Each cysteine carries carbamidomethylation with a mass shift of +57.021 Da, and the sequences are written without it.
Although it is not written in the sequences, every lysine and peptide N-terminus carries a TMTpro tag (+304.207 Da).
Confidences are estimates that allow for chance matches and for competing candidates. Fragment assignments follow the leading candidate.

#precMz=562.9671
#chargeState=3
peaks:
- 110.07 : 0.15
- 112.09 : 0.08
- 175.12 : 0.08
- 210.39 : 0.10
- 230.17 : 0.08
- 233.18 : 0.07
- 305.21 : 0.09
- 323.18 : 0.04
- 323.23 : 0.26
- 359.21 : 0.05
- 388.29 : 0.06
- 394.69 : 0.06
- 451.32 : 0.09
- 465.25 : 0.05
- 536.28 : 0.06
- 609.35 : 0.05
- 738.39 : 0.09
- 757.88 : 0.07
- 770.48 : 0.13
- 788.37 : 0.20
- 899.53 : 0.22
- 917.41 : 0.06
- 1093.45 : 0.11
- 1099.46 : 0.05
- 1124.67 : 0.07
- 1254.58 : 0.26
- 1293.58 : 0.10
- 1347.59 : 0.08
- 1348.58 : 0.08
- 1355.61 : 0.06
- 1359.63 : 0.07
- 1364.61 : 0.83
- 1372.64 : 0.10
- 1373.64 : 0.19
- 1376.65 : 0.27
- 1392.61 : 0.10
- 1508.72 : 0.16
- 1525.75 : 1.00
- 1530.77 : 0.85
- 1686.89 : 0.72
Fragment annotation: 451.32 = y1, 770.48 = y3, 899.53 = y4, 465.25 = b1, 536.28 = b2, 788.37 = b4, 394.69 = b4²⁺, 917.41 = b5, 1686.89 = precursor, 110.07 = immonium H, 112.09 = immonium R-NH3, 305.21 = tag ion
Best match: CAHDEYRK (0.90)
Formula: C60[13C]14H117N17[15N]4O21S | Calculated monoisotopic mass: 1685.8805 Da | Error: -0.6 ppm | Cleavages seen: 5 of 7 | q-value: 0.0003 | Order not shown by the fragments: H3-D4, Y6-R7

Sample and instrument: The sample is from Python bivittatus. Sample conditions: material: heart ventricle tissue; mixed: pooled feeding timepoints (TMT multiplex). Digestion of the proteins employed trypsin. The mass spectrometer used for acquisition was Q Exactive HF-X. These are deconvoluted peaks, so an ion of higher charge, the precursor included, can appear at its 1+ m/z.